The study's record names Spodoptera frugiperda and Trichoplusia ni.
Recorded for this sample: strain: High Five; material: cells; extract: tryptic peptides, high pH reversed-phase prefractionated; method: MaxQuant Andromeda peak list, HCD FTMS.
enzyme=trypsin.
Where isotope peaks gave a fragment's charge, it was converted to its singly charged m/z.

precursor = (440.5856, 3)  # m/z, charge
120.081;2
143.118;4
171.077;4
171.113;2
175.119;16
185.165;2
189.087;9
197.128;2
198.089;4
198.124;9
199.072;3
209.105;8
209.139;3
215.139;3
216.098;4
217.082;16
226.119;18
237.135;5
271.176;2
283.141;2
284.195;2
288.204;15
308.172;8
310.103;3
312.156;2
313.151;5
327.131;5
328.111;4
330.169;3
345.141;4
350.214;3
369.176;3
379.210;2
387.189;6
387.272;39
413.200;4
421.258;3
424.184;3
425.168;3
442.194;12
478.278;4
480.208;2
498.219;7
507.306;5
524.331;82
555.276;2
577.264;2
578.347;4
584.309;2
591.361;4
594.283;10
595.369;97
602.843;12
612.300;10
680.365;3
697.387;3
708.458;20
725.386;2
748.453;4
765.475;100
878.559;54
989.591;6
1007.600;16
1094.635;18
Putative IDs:
- PQSELGIAHVIR, 99%
Molecular formula: C58H98N18O17 | Monoisotopic mass: 1318.7357 Da | Matched intensity: 91% | Backbone bonds with an ion: 10 of 11 | Protein: Cytochrome b-c1 complex subunit 2, mitochondrial-like (LOC113496410, A0A7E5VSY1) | Taxon: Trichoplusia ni | Precursor neutral mass: 1318.735 Da
Peak identities: y7 = 765.475 | y5 = 595.369 | y4 = 524.331 | y8 = 878.559 | y3 = 387.272 | y6 = 708.458 | y10 = 1094.635 | b2 = 226.119 | y1 = 175.119 | y9 = 1007.600 | internal-SE = 217.082 | y2 = 288.204 | b4 = 442.194 | y11-H2O++ = 602.843 | b6 = 612.300 | a2 = 198.124 | internal-SE-CO = 189.087 | internal-AHV = 308.172 | internal-AH = 209.105 | internal-SELG = 387.189 | y9-H2O = 989.591 | b3 = 313.151 | y4-NH3 = 507.306 | internal-QSE-H2O = 327.131 | internal-HV = 237.135 | internal-QS = 216.098 | y7-NH3 = 748.453 | internal-QS-H2O = 198.089 | internal-QSE = 345.141 | internal-LG-CO = 143.118 | y5-NH3 = 578.347 | internal-SE-H2O = 199.072 | a7 = 697.387 | internal-HV-CO = 209.139 | b4-H2O = 424.184 | b4-NH3 = 425.168 | internal-IAHV = 421.258 | internal-SEL = 330.169 | y2-NH3 = 271.176 | b5 = 555.276 | internal-SEL-H2O = 312.156 | b7 = 725.386 | internal-GIAH = 379.210 | internal-LG = 171.113 | a6 = 584.309